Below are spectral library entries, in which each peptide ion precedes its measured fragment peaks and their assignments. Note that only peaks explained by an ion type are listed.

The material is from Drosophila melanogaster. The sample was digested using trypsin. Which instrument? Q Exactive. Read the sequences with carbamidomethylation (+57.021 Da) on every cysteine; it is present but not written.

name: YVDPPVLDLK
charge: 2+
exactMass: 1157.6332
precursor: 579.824
- 129.102 : 3.34 "y1-H2O"
- 130.086 : 1.89 "y1-NH3"
- 136.076 : 73.29 "immonium Y"
- 147.113 : 2.55 "y1"
- 169.133 : 2.38 "int(PV-CO)"
- 185.093 : 3.33 "int(DP-CO)"
- 197.128 : 2.99 "int(PV)"
- 213.087 : 2.68 "int(DP)"
- 235.144 : 67.72 "a2"
- 260.196 : 8.39 "y2"
- 263.139 : 16.02 "b2"
- 294.181 : 2.10 "int(PPV)"
- 310.141 : 1.45 "int(DPP)"
- 360.153 : 1.08 "b3-H2O"
- 375.224 : 3.66 "y3"
- 378.166 : 6.73 "b3"
- 407.265 : 2.62 "int(PPVL)"
- 409.207 : 3.23 "int(VDPP)"
- 425.238 : 7.60 "int(PVLD)"
- 488.306 : 3.40 "y4"
- 522.291 : 15.14 "int(PPVLD)"
- 635.375 : 1.76 "int(PPVLDL)"
- 684.429 : 17.86 "y6"
- 763.466 : 5.41 "y7-H2O"
- 781.481 : 100.00 "y7"
- 896.509 : 23.35 "y8"
Confidence in the match: 99%

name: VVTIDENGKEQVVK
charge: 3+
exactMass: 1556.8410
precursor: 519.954
- 101.071 : 9.29 "immonium Q"
- 102.055 : 5.59 "immonium E"
- 129.102 : 32.26 "y1-H2O"
- 130.086 : 15.00 "y1-NH3"
- 147.112 : 27.13 "y1"
- 171.149 : 100.00 "a2"
- 173.128 : 8.49 "y3^2+"
- 199.144 : 29.84 "b2"
- 246.180 : 13.13 "y2"
- 330.165 : 11.96 "int(TID)"
- 602.348 : 4.47 "y5"
- 629.830 : 15.95 "y11^2+"
- 729.889 : 6.62 "y13^2+"
- 787.459 : 9.66 "y7"
- 901.502 : 6.55 "y8"
- 1145.575 : 74.79 "y10"
- 1359.706 : 99.00 "y12"
Confidence in the match: 99%

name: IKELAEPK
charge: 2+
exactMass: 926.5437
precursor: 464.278
- 129.102 : 100.00 "y1-H2O"
- 130.086 : 12.60 "y1-NH3"
- 147.112 : 24.28 "y1"
- 226.155 : 8.42 "y2-H2O"
- 242.186 : 3.89 "b2"
- 244.166 : 42.16 "y2"
- 343.232 : 5.18 "a3"
- 399.226 : 4.70 "y7-NH3^2+"
- 407.736 : 24.13 "y7^2+"
- 557.329 : 19.53 "y5"
- 668.364 : 5.26 "y6-H2O"
- 684.394 : 3.32 "b6"
- 686.370 : 52.73 "y6"
- 814.467 : 17.92 "y7"
Confidence in the match: 99%

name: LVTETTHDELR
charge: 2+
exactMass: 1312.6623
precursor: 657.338
- 175.119 : 7.95 "y1"
- 185.165 : 38.35 "a2"
- 203.103 : 7.23 "int(TT)"
- 213.161 : 11.81 "b2"
- 288.203 : 14.07 "y2"
- 335.169 : 3.64 "y5^2+"
- 669.328 : 9.56 "y5"
- 770.380 : 17.28 "y6"
- 871.421 : 32.04 "y7"
- 1000.467 : 8.94 "y8"
- 1101.523 : 100.00 "y9"
Confidence in the match: 99%

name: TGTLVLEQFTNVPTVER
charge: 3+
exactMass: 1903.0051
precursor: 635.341
- 102.055 : 2.24 "immonium E"
- 120.081 : 17.74 "immonium F"
- 159.077 : 3.49 "b2"
- 175.119 : 11.97 "y1"
- 185.165 : 2.65 "int(LV-CO)"
- 201.123 : 5.93 "int(TV)"
- 213.159 : 2.21 "int(LV)"
- 215.138 : 2.04 "int(TL)"
- 216.097 : 2.57 "int(TN)"
- 242.112 : 1.62 "b3-H2O"
- 260.124 : 3.67 "b3"
- 355.199 : 4.91 "b4-H2O"
- 454.264 : 3.70 "b5-H2O"
- 472.273 : 2.37 "b5"
- 504.278 : 3.46 "y4"
- 584.304 : 3.11 "y5-NH3"
- 601.329 : 100.00 "y5"
- 814.429 : 18.49 "y7"
- 915.474 : 2.94 "y8"
Confidence in the match: 99%